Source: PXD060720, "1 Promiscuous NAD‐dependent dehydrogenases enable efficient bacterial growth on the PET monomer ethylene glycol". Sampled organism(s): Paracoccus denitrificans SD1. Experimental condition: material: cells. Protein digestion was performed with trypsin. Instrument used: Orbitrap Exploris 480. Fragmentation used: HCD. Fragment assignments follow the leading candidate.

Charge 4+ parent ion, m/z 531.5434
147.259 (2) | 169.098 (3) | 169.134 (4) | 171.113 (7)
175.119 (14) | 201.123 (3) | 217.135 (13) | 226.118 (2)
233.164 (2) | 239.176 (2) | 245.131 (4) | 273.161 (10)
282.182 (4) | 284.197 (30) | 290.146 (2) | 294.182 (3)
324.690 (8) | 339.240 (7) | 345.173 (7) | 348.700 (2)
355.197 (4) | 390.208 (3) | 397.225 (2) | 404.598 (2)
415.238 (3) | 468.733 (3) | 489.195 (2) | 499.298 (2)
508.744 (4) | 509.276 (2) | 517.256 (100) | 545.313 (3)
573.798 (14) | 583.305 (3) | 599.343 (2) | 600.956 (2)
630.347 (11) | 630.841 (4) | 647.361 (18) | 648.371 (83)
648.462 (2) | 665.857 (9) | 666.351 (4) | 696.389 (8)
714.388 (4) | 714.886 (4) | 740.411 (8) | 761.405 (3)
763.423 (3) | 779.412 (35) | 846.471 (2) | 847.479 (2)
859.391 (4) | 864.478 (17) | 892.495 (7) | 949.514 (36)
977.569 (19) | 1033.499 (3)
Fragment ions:
175.12 y1 +R
290.15 y2 +D
545.31 y4 +VR
273.16 y4^2
468.73 y7^2 +FED
1033.50 y8 +P
517.26 y8^2
345.17 y8^3
573.80 y9^2 +I
630.35 y10^2 +L
665.86 y11^2 +A
714.39 y12^2 +P
599.34 b5
696.39 b6 +P
348.70 b6^2
397.23 b7^2 +P
864.48 b8 +A
977.57 b9 +L
508.74 y8-NH3^2
846.47 b8-H2O
201.12 a2
169.10 internal PA
217.14 internal PF-CO
245.13 internal PF
282.18 internal PAL
489.20 internal PFED
714.89 y12^2 isotope
Best match: LDKIEPPALIPFEDVRDR (prob. 99%)
PTMs: none
Precursor mass error: +1.1 ppm
Matched intensity: 48%
Source protein: Putative peptidyl-prolyl cis-trans isomerase (Pden_2133, A1B3Y1)
Location: 454-471
Organism: Paracoccus denitrificans
Neutral mass: 2122.144 Da
Order taken from the database: L1-E5, F12-D14, V15-R16
Likely co-fragmented peptide: IGIMPGSIFK/2 at m/z 531.80, with b2 171.11, b3 284.20, y2 294.18, b4 415.24, y6 648.37, y7 779.41, y8 892.50, y9 949.51